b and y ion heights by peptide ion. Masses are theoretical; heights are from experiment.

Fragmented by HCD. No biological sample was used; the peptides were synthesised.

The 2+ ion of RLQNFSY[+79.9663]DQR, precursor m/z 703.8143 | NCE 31
#1 175.119 (8) = y(1)
#2 270.192 (5) = b(2)
#3 303.178 (100) = y(2)
#4 398.251 (5) = b(3)
#5 512.294 (5) = b(4)
#6 659.362 (5) = b(5)
#7 746.394 (3) = b(6)
#8 748.266 (2) = y(5)
#9 895.335 (3) = y(6)
#10 989.424 (3) = b(7)
#11 1009.378 (4) = y(7)
#12 1104.451 (72) = b(8)
#13 1232.510 (5) = b(9)
#14 1250.520 (5) = y(9)

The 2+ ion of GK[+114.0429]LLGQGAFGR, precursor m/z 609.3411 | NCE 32
#1 175.119 (6) = y(1)
#2 232.140 (6) = y(2)
#3 300.167 (19) = b(2)
#4 379.209 (5) = y(3)
#5 413.251 (24) = b(3)
#6 450.246 (3) = y(4)
#7 507.267 (19) = y(5)
#8 526.335 (8) = b(4)
#9 580.830 (3) = y(10)++
#10 583.356 (2) = b(5)
#11 635.326 (12) = y(6)
#12 692.347 (100) = y(7)
#13 711.415 (2) = b(6)
#14 805.432 (86) = y(8)
#15 839.473 (1) = b(8)
#16 918.516 (95) = y(9)

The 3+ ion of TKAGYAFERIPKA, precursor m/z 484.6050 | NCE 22
#1 230.150 (18) = b(2)
#2 301.187 (3) = b(3)
#3 315.203 (3) = y(3)
#4 466.272 (3) = y(8)++
#5 512.764 (2) = b(9)++
#6 547.803 (2) = y(9)++
#7 569.306 (6) = b(10)++
#8 576.314 (15) = y(10)++
#9 592.309 (3) = b(6)
#10 611.833 (100) = y(11)++
#11 617.833 (2) = b(11)++
#12 681.880 (3) = b(12)++

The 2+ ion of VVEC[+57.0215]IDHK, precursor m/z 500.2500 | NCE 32
#1 147.113 (6) = y(1)
#2 199.144 (41) = b(2)
#3 284.172 (43) = y(2)
#4 328.187 (3) = b(3)
#5 336.660 (2) = y(5)++
#6 399.199 (14) = y(3)
#7 401.182 (7) = y(6)++
#8 450.716 (18) = y(7)++
#9 488.217 (2) = b(4)
#10 512.283 (8) = y(4)
#11 672.313 (29) = y(5)
#12 801.356 (100) = y(6)
#13 900.424 (26) = y(7)

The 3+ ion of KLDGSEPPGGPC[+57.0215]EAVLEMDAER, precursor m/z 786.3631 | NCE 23
#1 175.119 (5) = y(1)
#2 304.162 (3) = y(2)
#3 375.199 (7) = y(3)
#4 432.200 (3) = y(7)++
#5 469.733 (3) = b(10)++
#6 481.734 (4) = y(8)++
#7 490.226 (14) = y(4)
#8 598.274 (4) = b(12)++
#9 621.266 (33) = y(5)
#10 630.309 (47) = b(6)
#11 662.796 (28) = b(13)++
#12 698.314 (63) = b(14)++
#13 710.316 (19) = y(12)++
#14 727.362 (6) = b(7)
#15 738.827 (15) = y(13)++
#16 747.848 (56) = b(15)++
#17 750.309 (66) = y(6)
#18 767.337 (5) = y(14)++
#19 804.390 (27) = b(16)++
#20 815.864 (6) = y(15)++
#21 863.393 (100) = y(7)
#22 864.390 (66) = y(16)++
#23 868.912 (14) = b(17)++
#24 881.436 (7) = b(9)
#25 934.432 (4) = b(18)++
#26 938.458 (20) = b(10)
#27 962.461 (38) = y(8)
#28 1033.498 (18) = y(9)
#29 1162.541 (8) = y(10)
#30 1324.584 (3) = b(13)
#31 1395.621 (6) = b(14)
#32 1494.689 (6) = b(15)

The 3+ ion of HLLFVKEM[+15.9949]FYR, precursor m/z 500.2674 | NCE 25
#1 175.119 (5) = y(1)
#2 251.150 (49) = b(2)
#3 338.182 (3) = y(2)
#4 364.234 (7) = b(3)
#5 381.168 (2) = y(5)++
#6 434.258 (7) = b(7)++
#7 445.215 (12) = y(6)++
#8 485.251 (9) = y(3)
#9 494.750 (11) = y(7)++
#10 511.303 (9) = b(4)
#11 568.284 (29) = y(8)++
#12 610.371 (15) = b(5)
#13 624.826 (100) = y(9)++
#14 632.286 (10) = y(4)
#15 681.368 (46) = y(10)++
#16 738.466 (3) = b(6)
#17 761.329 (19) = y(5)
#18 889.424 (9) = y(6)
#19 988.492 (5) = y(7)

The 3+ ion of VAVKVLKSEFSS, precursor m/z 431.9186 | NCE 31
#1 106.050 (100) = y(1)
#2 171.113 (63) = b(2)
#3 193.082 (32) = y(2)
#4 270.181 (8) = b(3)
#5 398.276 (25) = b(4)
#6 413.281 (3) = b(8)++
#7 477.803 (4) = b(9)++
#8 497.345 (23) = b(5)
#9 512.787 (10) = y(9)++
#10 551.337 (4) = b(10)++
#11 597.840 (6) = y(11)++
#12 610.429 (17) = b(6)
#13 684.320 (8) = y(6)
#14 797.404 (8) = y(7)
#15 825.556 (3) = b(8)
#16 896.472 (9) = y(8)
#17 1024.567 (7) = y(9)

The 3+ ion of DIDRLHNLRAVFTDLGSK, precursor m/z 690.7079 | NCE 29
#1 147.113 (22) = y(1)
#2 229.118 (8) = b(2)
#3 234.145 (16) = y(2)
#4 291.166 (14) = y(3)
#5 404.250 (55) = y(4)
#6 432.720 (4) = b(7)++
#7 500.246 (2) = b(4)
#8 567.312 (6) = b(9)++
#9 652.365 (22) = b(11)++
#10 767.393 (4) = y(7)
#11 776.423 (6) = b(13)++
#12 785.939 (2) = y(14)++
#13 833.937 (100) = b(14)++
#14 890.479 (10) = b(15)++
#15 918.989 (20) = b(16)++
#16 921.503 (4) = y(16)++
#17 937.499 (2) = y(9)
#18 962.505 (14) = b(17)++

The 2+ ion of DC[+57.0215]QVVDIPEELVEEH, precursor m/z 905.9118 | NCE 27
#1 156.077 (8) = y(1)
#2 276.065 (21) = b(2)
#3 285.119 (3) = y(2)
#4 404.123 (65) = b(3)
#5 414.162 (11) = y(3)
#6 503.192 (68) = b(4)
#7 513.230 (8) = y(4)
#8 602.260 (23) = b(5)
#9 626.314 (7) = y(5)
#10 717.287 (19) = b(6)
#11 755.357 (4) = y(6)
#12 768.383 (3) = y(13)++
#13 830.371 (19) = b(7)
#14 884.400 (2) = y(7)
#15 981.452 (100) = y(8)
#16 1094.536 (16) = y(9)
#17 1209.563 (36) = y(10)
#18 1308.632 (32) = y(11)
#19 1407.700 (6) = y(12)

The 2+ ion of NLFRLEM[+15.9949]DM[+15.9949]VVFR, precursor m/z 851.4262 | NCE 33
#1 175.119 (100) = y(1)
#2 228.134 (42) = b(2)
#3 322.187 (28) = y(2)
#4 375.203 (18) = b(3)
#5 421.256 (17) = y(3)
#6 518.250 (5) = b(8)++
#7 520.324 (17) = y(4)
#8 531.304 (28) = b(4)
#9 591.768 (15) = b(9)++
#10 667.360 (72) = y(5)
#11 773.430 (55) = b(6)
#12 782.387 (7) = y(6)
#13 920.466 (5) = b(7)
#14 1035.493 (67) = b(8)
#15 1058.464 (7) = y(8)
#16 1171.549 (12) = y(9)
#17 1380.665 (5) = b(11)
#18 1527.733 (5) = b(12)